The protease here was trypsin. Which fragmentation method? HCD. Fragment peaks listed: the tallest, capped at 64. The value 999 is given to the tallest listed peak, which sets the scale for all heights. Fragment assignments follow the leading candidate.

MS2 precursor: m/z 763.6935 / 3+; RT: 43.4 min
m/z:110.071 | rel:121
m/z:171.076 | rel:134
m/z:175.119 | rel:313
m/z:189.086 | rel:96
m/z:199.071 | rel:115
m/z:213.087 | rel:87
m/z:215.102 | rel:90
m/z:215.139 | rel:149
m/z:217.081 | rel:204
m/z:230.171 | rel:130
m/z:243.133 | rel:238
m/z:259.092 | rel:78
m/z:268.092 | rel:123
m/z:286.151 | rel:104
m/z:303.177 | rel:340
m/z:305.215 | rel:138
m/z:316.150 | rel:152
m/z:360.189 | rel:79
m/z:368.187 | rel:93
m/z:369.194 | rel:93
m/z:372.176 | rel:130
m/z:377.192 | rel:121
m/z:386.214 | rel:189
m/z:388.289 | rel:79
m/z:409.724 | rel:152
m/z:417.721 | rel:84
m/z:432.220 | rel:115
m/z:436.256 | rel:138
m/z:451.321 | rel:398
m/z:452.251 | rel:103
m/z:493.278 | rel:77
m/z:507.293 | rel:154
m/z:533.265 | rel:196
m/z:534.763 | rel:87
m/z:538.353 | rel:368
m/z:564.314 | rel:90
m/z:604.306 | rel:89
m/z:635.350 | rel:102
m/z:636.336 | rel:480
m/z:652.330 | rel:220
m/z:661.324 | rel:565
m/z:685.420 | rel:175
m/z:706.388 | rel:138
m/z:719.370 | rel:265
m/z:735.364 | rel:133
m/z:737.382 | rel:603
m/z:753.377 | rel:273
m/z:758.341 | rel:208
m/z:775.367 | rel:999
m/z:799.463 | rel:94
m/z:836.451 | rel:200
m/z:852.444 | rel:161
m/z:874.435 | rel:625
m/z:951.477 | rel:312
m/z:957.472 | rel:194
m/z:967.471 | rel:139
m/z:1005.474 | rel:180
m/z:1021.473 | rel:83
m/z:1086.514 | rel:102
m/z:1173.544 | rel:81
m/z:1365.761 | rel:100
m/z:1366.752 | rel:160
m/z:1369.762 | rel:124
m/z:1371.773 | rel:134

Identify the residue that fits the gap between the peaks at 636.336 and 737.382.
Subtraction gives 101.046, which matches the residue mass of threonine (T) (101.048).

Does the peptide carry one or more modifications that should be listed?
Yes, the peptide has a TMTpro tag on the N-terminus and oxidation on M10.

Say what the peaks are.
| m/z | ion |
|---|---|
| 171.076 | TS-H2O internal |
| 175.119 | y1 |
| 189.086 | TS internal |
| 199.071 | DT-H2O internal |
| 215.102 | VD internal |
| 217.081 | DT internal |
| 286.151 | y2-NH3 |
| 303.177 | y2 |
| 305.215 | tag ion |
| 316.150 | TVD internal |
| 432.220 | y3 |
| 436.256 | b1 |
| 507.293 | b2 |
| 533.265 | y4 |
| 604.306 | y5 |
| 636.336 | b3 |
| 661.324 | y6 |
| 719.370 | b4-H2O |
| 737.382 | b4 |
| 758.341 | y7-NH3 |
| 775.367 | y7 |
| 836.451 | b5 |
| 874.435 | y8 |
| 951.477 | b6 |
| 957.472 | y9-CH4SO |
| 1021.473 | y9 |
| 1086.514 | y10-CH4SO |
| 1173.544 | y11-CH4SO |

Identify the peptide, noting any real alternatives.
[+304.2071]-MAETVDTSEM[+15.9949]VNGATEQR (high); alternatively [+304.2071]-M[+15.9949]AETVDTSEMVNGATEQR (very low)

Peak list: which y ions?
y1, y2, y3, y4, y5, y6, y7, y8 and y9.